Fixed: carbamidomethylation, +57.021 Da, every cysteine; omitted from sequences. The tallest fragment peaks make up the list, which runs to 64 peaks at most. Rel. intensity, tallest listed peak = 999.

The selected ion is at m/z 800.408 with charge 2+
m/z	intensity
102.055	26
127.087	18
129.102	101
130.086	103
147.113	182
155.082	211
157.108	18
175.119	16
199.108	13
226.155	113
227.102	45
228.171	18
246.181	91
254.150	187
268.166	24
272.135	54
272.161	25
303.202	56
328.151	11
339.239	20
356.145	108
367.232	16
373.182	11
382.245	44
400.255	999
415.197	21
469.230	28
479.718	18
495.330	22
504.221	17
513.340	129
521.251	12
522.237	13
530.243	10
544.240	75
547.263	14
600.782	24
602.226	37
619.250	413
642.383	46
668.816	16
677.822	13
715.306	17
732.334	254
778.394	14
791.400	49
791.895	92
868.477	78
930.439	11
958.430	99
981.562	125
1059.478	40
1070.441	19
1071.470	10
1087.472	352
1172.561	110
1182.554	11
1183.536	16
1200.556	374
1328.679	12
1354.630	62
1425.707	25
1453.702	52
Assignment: RDTMDLPEELPGVK (0.99)
PTMs: none; Elemental formula: C68H114N18O24S; Calculated mass: 1598.7974 Da; From protein: Methylmalonyl-CoA mutase, mitochondrial (MMUT, P22033); Position in protein: 76-89; Taxon: Homo sapiens; Neutral mass: 1598.801 Da; Order not fixed by the main ion series: R1-D2
Ion assignments:
  102.055 Imm-E
  127.087 internal PG-CO
  129.102 y1-H2O+
  130.086 y1-NH3+
  147.113 y1+
  155.082 internal PG
  199.108 internal PE-CO
  227.102 internal PE
  228.171 y2-H2O+
  246.181 y2+
  254.150 internal PGV
  268.166 internal LPG
  272.135 b2+
  303.202 y3+
  356.145 internal PEE
  367.232 internal LPGV
  373.182 b3+
  382.245 y4-H2O+
  400.255 y4+
  415.197 b7++
  469.230 internal LPEE
  479.718 b8++
  504.221 b4+
  513.340 y5+
  544.240 b9++
  600.782 b10++
  602.226 b5-NH3+
  619.250 b5+
  642.383 y6+
  668.816 b12-H2O++
  677.822 b12++
  715.306 b6-NH3+
  732.334 b6+
  791.400 precursor-H2O++
  791.895 precursor-NH3++
  868.477 y8+
  930.439 a8+
  958.430 b8+
  981.562 y9+
  1059.478 a9+
  1070.441 b9-NH3+
  1087.472 b9+
  1172.561 a10+
  1182.554 b10-H2O+
  1183.536 b10-NH3+
  1200.556 b10+
  1328.679 y12+
  1354.630 b12+
  1425.707 a13+
  1453.702 b13+

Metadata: The analysed material came from Homo sapiens. Experimental condition: method: Q Exactive, LC-MS/MS. Proteolytic enzyme: trypsin. For these spectra the fragmentation method was HCD.